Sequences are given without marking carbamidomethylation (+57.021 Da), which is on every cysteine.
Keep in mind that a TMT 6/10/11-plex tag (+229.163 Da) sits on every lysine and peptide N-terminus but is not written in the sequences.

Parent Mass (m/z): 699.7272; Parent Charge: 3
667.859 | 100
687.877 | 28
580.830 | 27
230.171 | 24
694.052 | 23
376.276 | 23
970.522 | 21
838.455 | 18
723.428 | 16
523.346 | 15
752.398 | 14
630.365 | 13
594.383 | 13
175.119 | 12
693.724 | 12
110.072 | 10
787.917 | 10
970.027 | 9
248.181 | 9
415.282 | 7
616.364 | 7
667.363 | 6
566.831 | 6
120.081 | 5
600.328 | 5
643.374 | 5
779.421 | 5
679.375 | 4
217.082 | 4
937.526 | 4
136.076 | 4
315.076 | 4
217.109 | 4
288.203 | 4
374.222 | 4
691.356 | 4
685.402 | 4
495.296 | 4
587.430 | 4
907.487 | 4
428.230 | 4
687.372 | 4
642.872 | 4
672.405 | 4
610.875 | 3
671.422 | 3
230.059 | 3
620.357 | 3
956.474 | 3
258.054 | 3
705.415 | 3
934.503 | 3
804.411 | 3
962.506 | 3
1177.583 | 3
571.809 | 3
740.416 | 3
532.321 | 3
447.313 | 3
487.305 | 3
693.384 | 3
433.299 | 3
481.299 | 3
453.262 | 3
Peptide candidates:
1. KLECGNVDEAFK: high, 99%
Molecular formula: C84[13C]12H156N19[15N]3O27S; Cleavages seen: 9 of 11; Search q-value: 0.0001; Protein's organism: Rattus norvegicus; Measured neutral mass: 2096.160 Da
Peak identities:
- 120.081: Imm-F
- 230.171: tag ion
- 376.276: y1
- 415.282: b3^2
- 495.296: b4^2
- 523.346: y2
- 580.830: b6^2
- 587.430: b1
- 594.383: y3
- 630.365: b7^2
- 687.877: b8^2
- 693.724: parent-H2O^3
- 694.052: parent-NH3^3
- 705.415: y4-H2O
- 723.428: y4
- 752.398: b9^2
- 787.917: b10^2
- 838.455: y5
- 937.526: y6

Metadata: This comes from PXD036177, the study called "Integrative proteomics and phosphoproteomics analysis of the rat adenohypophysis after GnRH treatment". Species: Rattus norvegicus. Conditions of this sample: material: adenohypophysis; multiplexed conditions: negative control and GnRH (gonadorelin) treated. Proteins were cut into peptides with trypsin. Data were collected with HCD fragmentation on Q Exactive HF.